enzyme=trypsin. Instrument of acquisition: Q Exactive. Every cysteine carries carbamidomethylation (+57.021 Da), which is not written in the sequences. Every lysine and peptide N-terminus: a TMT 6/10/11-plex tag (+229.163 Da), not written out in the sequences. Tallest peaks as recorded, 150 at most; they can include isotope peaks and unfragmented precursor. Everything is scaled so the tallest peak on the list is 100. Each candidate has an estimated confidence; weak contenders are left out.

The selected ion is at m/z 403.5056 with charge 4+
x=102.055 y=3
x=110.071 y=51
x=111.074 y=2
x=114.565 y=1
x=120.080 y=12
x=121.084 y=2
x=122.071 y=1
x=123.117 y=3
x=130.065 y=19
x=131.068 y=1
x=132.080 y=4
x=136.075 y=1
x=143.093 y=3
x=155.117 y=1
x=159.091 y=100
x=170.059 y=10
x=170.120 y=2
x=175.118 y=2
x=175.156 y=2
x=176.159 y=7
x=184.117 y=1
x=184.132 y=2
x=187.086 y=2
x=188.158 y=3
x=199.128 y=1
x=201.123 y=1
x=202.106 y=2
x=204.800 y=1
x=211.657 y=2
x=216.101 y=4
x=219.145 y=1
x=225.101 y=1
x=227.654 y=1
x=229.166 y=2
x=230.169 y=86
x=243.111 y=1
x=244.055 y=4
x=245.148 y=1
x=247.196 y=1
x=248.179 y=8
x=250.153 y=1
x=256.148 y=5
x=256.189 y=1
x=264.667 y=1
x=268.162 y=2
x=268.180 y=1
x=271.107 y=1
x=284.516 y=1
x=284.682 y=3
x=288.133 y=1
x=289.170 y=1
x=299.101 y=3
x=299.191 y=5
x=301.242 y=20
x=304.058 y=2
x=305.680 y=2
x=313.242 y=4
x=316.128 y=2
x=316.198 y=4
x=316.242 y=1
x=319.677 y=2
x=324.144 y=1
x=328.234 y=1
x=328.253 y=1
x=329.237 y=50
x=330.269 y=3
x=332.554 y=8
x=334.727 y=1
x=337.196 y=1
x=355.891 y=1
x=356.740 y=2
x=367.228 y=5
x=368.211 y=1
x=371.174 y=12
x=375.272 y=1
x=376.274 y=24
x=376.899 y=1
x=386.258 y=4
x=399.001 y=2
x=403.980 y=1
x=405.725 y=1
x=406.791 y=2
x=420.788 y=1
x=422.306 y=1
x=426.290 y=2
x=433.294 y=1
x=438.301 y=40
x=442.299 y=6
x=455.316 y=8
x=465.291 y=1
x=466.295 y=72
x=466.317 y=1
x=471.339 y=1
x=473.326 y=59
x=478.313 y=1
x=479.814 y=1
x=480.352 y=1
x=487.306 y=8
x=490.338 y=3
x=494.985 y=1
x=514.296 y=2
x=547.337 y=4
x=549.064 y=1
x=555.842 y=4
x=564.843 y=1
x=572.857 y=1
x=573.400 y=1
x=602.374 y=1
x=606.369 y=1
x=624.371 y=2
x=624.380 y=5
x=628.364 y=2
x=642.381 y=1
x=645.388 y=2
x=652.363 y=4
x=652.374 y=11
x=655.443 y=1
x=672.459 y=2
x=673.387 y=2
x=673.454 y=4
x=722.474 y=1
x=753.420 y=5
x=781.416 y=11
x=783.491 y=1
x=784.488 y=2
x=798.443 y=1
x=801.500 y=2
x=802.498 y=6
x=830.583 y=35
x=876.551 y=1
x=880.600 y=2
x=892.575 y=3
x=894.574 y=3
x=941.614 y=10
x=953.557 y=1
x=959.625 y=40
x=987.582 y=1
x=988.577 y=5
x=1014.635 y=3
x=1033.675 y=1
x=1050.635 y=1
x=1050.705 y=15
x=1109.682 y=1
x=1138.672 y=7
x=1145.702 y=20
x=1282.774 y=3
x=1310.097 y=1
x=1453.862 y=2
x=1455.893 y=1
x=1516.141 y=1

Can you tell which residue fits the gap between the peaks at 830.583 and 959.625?
It works out to 129.042, which fits glutamate (E) (residue mass 129.043).

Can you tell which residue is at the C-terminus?
K, lysine.

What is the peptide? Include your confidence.
VHWEKPK, probability 99%

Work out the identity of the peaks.
376.274: y1+
473.326: y2+
830.583: y3+
959.625: y4+
1145.702: y5+
329.237: b1+
466.295: b2+
652.374: b3+
781.416: b4+
1138.672: b5+
455.316: y2-H2O+
941.614: y4-H2O+
564.843: y5-NH3++
301.242: a1+
438.301: a2+
624.380: a3+
753.420: a4+
399.001: prec-H2O++++
288.133: WE-CO internal
316.128: WE internal
324.144: HW internal
487.306: EK internal
673.387: WEK internal
102.055: imm. E
110.071: imm. H
159.091: imm. W
230.169: tag ion
111.074: imm. H isotope

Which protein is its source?
Uncharacterized protein (NEMVEDRAFT_v1g202038, A7RTS7), residues 813 to 819.

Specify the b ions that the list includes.
b1, b2, b3, b4 and b5.

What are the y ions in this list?
y1, y2, y3, y4 and y5.

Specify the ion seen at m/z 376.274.
For m/z 376.274, the assignment is y1+: the last residue (K), charge 1+.